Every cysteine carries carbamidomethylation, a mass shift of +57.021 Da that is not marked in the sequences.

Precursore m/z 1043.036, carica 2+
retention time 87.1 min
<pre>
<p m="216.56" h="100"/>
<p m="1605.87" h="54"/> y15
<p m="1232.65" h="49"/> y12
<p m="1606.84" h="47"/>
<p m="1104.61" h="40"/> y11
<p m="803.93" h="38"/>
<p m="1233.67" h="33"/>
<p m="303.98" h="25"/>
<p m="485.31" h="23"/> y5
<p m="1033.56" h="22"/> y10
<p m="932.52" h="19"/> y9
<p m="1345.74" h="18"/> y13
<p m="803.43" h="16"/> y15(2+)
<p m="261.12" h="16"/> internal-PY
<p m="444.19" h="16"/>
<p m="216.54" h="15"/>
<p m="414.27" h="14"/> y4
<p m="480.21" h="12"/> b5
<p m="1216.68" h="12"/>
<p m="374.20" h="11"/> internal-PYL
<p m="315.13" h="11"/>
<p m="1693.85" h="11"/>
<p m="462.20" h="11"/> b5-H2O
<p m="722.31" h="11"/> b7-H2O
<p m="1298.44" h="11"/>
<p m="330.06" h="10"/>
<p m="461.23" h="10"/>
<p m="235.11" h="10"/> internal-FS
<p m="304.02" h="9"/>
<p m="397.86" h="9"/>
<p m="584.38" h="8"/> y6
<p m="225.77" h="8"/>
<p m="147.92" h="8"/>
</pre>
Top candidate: SGTFSPYLQATNYAVAGPLK [90%]
Molecular formula: C96H145N23O29; Calculated mass: 2084.0579 Da; Share of listed intensity explained: 47%; Bonds covered: 9 of 19; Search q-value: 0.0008; Protein's organism: Danio rerio

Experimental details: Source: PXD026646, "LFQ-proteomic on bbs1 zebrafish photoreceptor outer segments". The biological source of the sample is Danio rerio. Study of the role of Bbs1/BBSome in zebrafish photoreceptor outer segment protein composition. Outer segments were mechanically isolated and sucrose-gradient enriched from adult (5 month) zygotic bbs1 mutants and wild-type sibling controls (4 pooled samples each) and analysed by label-free quantitative proteomics. Sample details: material: photoreceptor outer segments (retina); genotype: bbs1 knockout; time: adult, 5 months; extract: sucrose gradient enriched outer segments. Enzymatic digestion was performed using trypsin. Measured on Q Exactive HF (HCD).